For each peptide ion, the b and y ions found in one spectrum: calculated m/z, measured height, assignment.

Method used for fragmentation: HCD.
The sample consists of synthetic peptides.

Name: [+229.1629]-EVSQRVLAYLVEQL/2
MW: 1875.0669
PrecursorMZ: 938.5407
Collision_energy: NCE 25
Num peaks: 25
260.160 11 y2+
359.213 8 b1+
389.203 7 y3+
458.281 5 b2+
488.271 6 y4+
521.316 3 b7++
556.835 3 b8++
601.356 6 y5+
638.367 10 b9++
673.372 1 b4+
694.909 22 b10++
744.443 41 b11++
764.419 3 y6+
808.964 68 b12++
835.456 2 y7+
872.993 100 b13++
928.541 3 b6+
1041.625 6 b7+
1112.662 7 b8+
1275.726 7 b9+
1388.810 7 b10+
1418.800 3 y12+
1487.878 11 b11+
1517.869 3 y13+
1616.921 7 b12+

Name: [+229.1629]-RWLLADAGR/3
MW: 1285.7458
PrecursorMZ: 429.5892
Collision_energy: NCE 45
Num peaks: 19
175.119 58 y1+
193.639 35 b1++
232.140 9 y2+
286.679 11 b2++
303.178 100 y3+
343.221 8 b3++
386.271 27 b1+
399.763 9 b4++
418.204 15 y4+
435.282 5 b5++
489.242 20 y5+
492.795 17 b6++
572.351 3 b2+
602.326 12 y6+
685.435 4 b3+
715.410 6 y7+
798.519 2 b4+
901.489 3 y8+
984.583 1 b6+

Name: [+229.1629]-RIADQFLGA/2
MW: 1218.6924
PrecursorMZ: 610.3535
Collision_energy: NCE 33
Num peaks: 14
147.076 11 y2+
260.160 9 y3+
343.213 64 b4++
386.271 4 b1+
407.243 30 b5++
480.777 91 b6++
535.287 5 y5+
537.319 100 b7++
565.830 46 b8++
570.393 2 b3+
685.419 25 b4+
813.478 12 b5+
960.546 20 b6+
1073.630 4 b7+

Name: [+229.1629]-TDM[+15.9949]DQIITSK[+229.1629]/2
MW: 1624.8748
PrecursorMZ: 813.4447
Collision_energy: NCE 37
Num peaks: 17
331.218 28 b1+
376.276 48 y1+
446.245 100 b2+
463.308 60 y2+
564.355 95 y3+
593.280 3 b3+
677.440 72 y4+
708.307 22 b4+
790.524 27 y5+
836.366 18 b5+
918.582 50 y6+
949.450 14 b6+
1033.609 16 y7+
1062.534 7 b7+
1163.582 3 b8+
1180.645 4 y8+
1295.671 1 y9+

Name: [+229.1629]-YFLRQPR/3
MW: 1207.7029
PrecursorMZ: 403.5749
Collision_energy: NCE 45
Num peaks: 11
136.589 2 y2++
175.119 60 y1+
272.172 38 y2+
278.669 2 y4++
335.211 3 y5++
393.234 100 b1+
400.230 20 y3+
405.247 7 b4++
408.746 4 y6++
540.302 44 b2+
653.386 15 b3+

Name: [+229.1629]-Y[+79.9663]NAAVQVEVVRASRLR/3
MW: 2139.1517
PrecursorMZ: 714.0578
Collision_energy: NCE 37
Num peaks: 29
175.119 100 y1+
288.203 31 y2+
301.690 3 y5++
379.741 6 y6++
429.275 8 y7++
444.304 7 y3+
473.200 28 b1+
478.809 51 y8++
531.336 7 y4+
543.331 10 y9++
587.243 28 b2+
592.865 8 y10++
602.373 20 y5+
656.894 16 y11++
658.280 49 b3+
706.428 16 y12++
729.317 100 b4+
741.947 15 y13++
758.474 11 y6+
769.900 21 b11++
777.465 15 y14++
828.385 72 b5+
834.487 18 y15++
848.935 6 b13++
926.985 11 b14++
956.444 35 b6+
983.527 34 b15++
1055.512 8 b7+
1184.555 15 b8+

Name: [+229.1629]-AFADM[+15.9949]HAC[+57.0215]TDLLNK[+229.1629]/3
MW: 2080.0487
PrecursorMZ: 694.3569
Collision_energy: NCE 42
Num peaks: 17
301.207 14 b1+
302.205 1 y3++
376.276 24 y1+
448.276 14 b2+
459.721 8 b6++
490.319 35 y2+
495.239 3 b7++
519.313 13 b3+
603.403 22 y3+
634.340 100 b4+
683.292 2 b10++
716.487 13 y4+
781.375 20 b5+
831.514 6 y5+
932.561 5 y6+
1092.592 6 y7+
1163.629 3 y8+

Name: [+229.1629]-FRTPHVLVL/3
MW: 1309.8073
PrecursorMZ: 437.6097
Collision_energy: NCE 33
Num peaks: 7
132.102 12 y1+
231.170 7 y2+
434.753 82 b5++
484.287 100 b6++
540.829 76 b7++
590.364 10 b8++
868.499 3 b5+

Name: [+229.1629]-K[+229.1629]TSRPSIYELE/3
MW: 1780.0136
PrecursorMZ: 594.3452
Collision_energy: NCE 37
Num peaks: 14
148.060 56 y1+
261.145 29 y2+
294.218 4 b1++
344.742 3 b2++
388.258 3 b3++
466.308 13 b4++
514.834 3 b5++
558.351 13 b6++
587.428 4 b1+
614.893 27 b7++
696.424 35 b8++
760.945 100 b9++
817.488 5 b10++
1194.600 3 y10+

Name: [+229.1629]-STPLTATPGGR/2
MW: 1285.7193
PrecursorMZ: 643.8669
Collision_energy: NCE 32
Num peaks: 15
175.119 25 y1+
317.202 43 b1+
386.215 29 y4+
418.250 75 b2+
487.262 11 y5+
558.299 11 y6+
628.387 18 b4+
659.347 14 y7+
729.434 18 b5+
772.431 7 y8+
800.472 29 b6+
869.484 100 y9+
901.519 57 b7+
970.532 25 y10+
1112.615 11 b10+

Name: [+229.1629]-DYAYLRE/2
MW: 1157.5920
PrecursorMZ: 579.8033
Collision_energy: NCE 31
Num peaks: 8
345.197 4 b1+
506.277 7 b6++
508.260 2 b2+
580.309 100 y4+
651.346 1 y5+
742.361 13 b4+
814.409 10 y6+
855.445 5 b5+